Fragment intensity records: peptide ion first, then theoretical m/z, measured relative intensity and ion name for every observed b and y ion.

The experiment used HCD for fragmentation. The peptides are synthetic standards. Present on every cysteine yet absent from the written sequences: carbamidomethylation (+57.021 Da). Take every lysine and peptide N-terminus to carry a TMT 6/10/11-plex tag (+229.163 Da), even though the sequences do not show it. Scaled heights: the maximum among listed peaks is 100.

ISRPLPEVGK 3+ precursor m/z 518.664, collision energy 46
(293.697,14) <b(3)^2>
(342.224,5) <b(4)^2>
(343.254,64) <b(1)>
(376.276,29) <y(1)>
(379.734,7) <y(5)^2>
(398.766,5) <b(5)^2>
(430.286,32) <b(2)>
(433.297,100) <y(2)>
(511.813,25) <b(7)^2>
(532.366,75) <y(3)>
(561.348,4) <b(8)^2>
(586.387,7) <b(3)>
(606.369,5) <y(9)^2>
(661.408,32) <y(4)>
(683.440,2) <b(4)>
(758.461,86) <y(5)>
(871.545,5) <y(6)>
(968.598,16) <y(7)>
(1022.620,18) <b(7)>

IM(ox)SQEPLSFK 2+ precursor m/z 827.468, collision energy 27
(343.254,84) <b(1)>
(376.276,57) <y(1)>
(410.760,1) <y(5)^2>
(490.290,25) <b(2)>
(523.344,27) <y(2)>
(577.322,9) <b(3)>
(610.376,30) <y(3)>
(656.344,2) <y(9)^2>
(705.380,16) <b(4)>
(723.460,3) <y(4)>
(820.513,100) <y(5)>
(834.423,56) <b(5)>
(949.556,15) <y(6)>
(1044.560,7) <b(7)>
(1077.614,6) <y(7)>
(1131.592,5) <b(8)>
(1164.646,13) <y(8)>
(1278.660,4) <b(9)>
(1311.682,11) <y(9)>

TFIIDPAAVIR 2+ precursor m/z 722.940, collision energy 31
(175.119,8) <y(1)>
(331.218,8) <b(1)>
(478.286,8) <b(2)>
(591.370,8) <b(3)>
(626.398,100) <y(6)>
(704.454,5) <b(4)>
(819.481,54) <b(5)>
(854.509,3) <y(8)>